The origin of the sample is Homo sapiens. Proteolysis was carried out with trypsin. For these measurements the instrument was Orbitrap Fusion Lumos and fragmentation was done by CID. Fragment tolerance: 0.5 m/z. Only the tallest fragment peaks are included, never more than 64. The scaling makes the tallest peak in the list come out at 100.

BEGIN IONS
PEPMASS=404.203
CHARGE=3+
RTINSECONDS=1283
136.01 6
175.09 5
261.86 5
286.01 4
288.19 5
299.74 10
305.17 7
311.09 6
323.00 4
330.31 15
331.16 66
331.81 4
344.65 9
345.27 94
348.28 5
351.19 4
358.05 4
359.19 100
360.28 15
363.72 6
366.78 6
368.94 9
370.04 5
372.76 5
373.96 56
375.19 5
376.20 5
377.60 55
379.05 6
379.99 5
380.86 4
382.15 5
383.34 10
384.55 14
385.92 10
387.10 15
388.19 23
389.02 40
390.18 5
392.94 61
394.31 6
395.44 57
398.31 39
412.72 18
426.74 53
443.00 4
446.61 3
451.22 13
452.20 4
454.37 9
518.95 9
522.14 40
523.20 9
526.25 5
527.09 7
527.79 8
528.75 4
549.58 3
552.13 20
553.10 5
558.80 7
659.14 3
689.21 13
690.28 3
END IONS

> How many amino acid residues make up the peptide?
Number of residues: 7.

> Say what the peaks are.
175.09 y1, 359.19 y3, 522.14 y4, 659.14 y5, 330.31 y5^2, 552.13 b2, 689.21 b3, 345.27 b3^2, 426.74 b4^2, 518.95 b6^2, 398.31 parent-H2O^3, 136.01 immonium Y, 360.28 y3 isotope, 523.20 y4 isotope, 553.10 b2 isotope, 690.28 b3 isotope

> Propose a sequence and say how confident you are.
1) (tmtpro)-SC(cam)HYPSR [very likely, 95%]

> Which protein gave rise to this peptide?
Heat shock protein beta-8 (HSPB8, Q9UJY1), residues 9 to 15.